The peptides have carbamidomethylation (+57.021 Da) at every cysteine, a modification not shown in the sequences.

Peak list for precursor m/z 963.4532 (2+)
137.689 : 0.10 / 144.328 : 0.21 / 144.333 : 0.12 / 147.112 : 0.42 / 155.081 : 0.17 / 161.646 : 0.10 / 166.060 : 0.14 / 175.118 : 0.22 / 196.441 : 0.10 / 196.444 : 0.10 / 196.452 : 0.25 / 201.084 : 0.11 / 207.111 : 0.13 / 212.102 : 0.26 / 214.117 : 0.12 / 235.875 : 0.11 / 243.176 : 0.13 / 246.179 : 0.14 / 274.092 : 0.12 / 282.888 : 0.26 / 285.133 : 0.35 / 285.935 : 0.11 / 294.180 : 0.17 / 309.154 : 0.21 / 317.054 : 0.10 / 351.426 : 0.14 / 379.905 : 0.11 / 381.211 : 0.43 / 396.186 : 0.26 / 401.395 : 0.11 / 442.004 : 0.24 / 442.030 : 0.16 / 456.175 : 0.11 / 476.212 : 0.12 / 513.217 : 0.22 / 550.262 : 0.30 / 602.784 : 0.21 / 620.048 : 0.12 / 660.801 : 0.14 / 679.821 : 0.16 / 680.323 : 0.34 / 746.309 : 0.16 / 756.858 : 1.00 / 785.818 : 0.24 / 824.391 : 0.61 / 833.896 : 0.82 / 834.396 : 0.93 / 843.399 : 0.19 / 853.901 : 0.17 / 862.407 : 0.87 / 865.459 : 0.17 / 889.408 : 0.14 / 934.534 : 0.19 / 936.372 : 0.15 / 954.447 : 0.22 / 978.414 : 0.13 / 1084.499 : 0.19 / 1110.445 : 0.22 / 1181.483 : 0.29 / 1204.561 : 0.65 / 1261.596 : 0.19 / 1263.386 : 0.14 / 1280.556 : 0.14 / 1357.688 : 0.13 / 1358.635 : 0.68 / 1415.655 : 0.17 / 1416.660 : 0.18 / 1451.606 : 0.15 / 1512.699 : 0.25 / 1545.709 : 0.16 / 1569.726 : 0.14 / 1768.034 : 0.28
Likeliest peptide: PASTGPGPGPGPEPSCVSFK - secure
Formula: C84H128N22O28S
Calculated monoisotopic mass: 1924.8989 Da
Precursor error: -3.7 ppm
Bond coverage: 9 of 19
Order taken from the database: P1-T4, P8-G9, P10-E13, P14-V17
Peak assignments: 147.112 [y1]; 294.180 [y2]; 381.211 [y3]; 824.391 [y7]; 1204.561 [y11]; 602.784 [y11^2]; 1358.635 [y13]; 679.821 [y13^2]; 1415.655 [y14]; 1512.699 [y15]; 756.858 [y15^2]; 1569.726 [y16]; 396.186 [b5-18]; 550.262 [b7-18]; 1084.499 [b13-18]; 954.447 [prec-18^2]; 212.102 [int GPG]; 309.154 [int GPGP]; 1416.660 [y14 iso1]

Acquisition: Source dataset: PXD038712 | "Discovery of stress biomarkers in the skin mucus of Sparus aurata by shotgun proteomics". Sample: Sparus aurata. The enzyme used for digestion was trypsin. Measured on Q Exactive.